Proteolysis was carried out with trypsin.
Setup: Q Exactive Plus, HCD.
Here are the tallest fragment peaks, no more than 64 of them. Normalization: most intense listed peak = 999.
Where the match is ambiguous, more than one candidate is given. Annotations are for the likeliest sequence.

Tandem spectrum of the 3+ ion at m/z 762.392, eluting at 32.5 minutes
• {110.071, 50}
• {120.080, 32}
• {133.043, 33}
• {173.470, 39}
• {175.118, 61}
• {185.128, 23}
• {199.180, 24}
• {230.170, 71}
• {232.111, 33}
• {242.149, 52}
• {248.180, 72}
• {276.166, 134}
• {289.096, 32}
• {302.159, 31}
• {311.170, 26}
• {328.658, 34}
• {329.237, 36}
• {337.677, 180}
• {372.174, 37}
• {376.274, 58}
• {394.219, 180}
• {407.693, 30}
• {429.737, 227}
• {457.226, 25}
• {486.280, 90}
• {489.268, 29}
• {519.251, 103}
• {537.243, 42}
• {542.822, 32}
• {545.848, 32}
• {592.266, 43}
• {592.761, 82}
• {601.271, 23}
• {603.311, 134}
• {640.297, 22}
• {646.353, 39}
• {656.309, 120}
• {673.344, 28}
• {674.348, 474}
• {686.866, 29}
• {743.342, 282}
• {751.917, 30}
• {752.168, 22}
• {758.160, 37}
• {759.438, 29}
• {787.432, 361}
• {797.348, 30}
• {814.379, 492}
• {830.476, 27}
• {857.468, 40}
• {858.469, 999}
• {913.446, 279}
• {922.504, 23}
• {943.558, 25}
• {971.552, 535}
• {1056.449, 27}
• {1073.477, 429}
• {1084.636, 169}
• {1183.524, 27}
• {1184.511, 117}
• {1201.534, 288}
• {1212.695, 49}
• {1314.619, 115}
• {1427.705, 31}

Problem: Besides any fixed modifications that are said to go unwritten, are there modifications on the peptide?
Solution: Yes, report a TMT 6/10/11-plex tag on the N-terminus, carbamidomethylation on C2 and carbamidomethylation on C10.

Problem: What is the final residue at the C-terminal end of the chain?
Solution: Arginine (R).

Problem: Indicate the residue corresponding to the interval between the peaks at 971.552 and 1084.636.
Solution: The gap comes to 113.084. The residue that fits is leucine or isoleucine (L/I), residue mass 113.084.

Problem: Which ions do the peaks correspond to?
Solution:
ion	m/z
b6	858.469
b7	971.552
y7	814.379
b4	674.348
y9	1073.477
b5	787.432
y10	1201.534
y6	743.342
y8	913.446
b8	1084.636
y2	276.166
b3	603.311
y5	656.309
y10-NH3	1184.511
y11	1314.619
y4	519.251
y10-NH3²⁺	592.761
tag ion	230.170
y1	175.118
int LQ	242.149
immonium H	110.071
b9	1212.695
y10-H2O²⁺	592.266
y9²⁺	537.243
a4	646.353
y6²⁺	372.174
b1	329.237
y5²⁺	328.658
immonium C(cam)	133.043
int QC[Carbamidomethyl]	289.096
y12	1427.705
y7-NH3	797.348
y7²⁺	407.693
b2	489.268
a5	759.438
a6	830.476
y9-NH3	1056.449
y10-H2O	1183.524
y8²⁺	457.226
a7	943.558
y10²⁺	601.271
int AL	185.128

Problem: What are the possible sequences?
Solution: [TMT6plex]-VC[Carbamidomethyl]NALALLQC[Carbamidomethyl]VASHNETR (99%)

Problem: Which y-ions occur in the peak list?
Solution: y1, y2, y4, y5, y6, y7, y8, y9, y10, y11 and y12.